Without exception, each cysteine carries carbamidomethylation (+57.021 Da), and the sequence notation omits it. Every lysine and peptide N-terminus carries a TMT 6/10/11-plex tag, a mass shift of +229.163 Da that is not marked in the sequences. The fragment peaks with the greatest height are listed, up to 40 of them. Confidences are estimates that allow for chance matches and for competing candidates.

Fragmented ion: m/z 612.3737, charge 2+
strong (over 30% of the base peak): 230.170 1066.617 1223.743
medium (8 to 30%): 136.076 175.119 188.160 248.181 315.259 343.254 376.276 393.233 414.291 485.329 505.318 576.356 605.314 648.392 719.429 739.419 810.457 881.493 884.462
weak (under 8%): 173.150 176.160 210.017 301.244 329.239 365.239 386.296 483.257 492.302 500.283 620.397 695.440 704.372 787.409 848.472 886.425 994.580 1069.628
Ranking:
  LAAYAEK, probability 0.99
Modified residues: only the fixed ones; Calculated mass: 1222.7327 Da; Share of listed intensity explained: 66%; Bonds covered: 6 of 6; Residues the ladder does not order: none
Annotation:
136.076 Imm-Y
230.170 tag ion
315.259 a1
343.254 b1
376.276 y1
386.296 a2
414.291 b2
485.329 b3
505.318 y2
576.356 y3
620.397 a4
648.392 b4
719.429 b5
739.419 y4
810.457 y5
848.472 b6
881.493 y6
1223.743 prec

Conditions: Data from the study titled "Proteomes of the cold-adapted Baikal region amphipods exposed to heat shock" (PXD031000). The sample: organism: Eulimnogammarus cyaneus; material: whole body; mixed conditions: heat shock (24.6 °C, 24 h), control 6 °C before and after exposition, pooled reference. Digestion enzyme: trypsin. The spectra were recorded on Q Exactive. Fragment peaks have been charge-reduced to 1+ wherever their charge could be determined.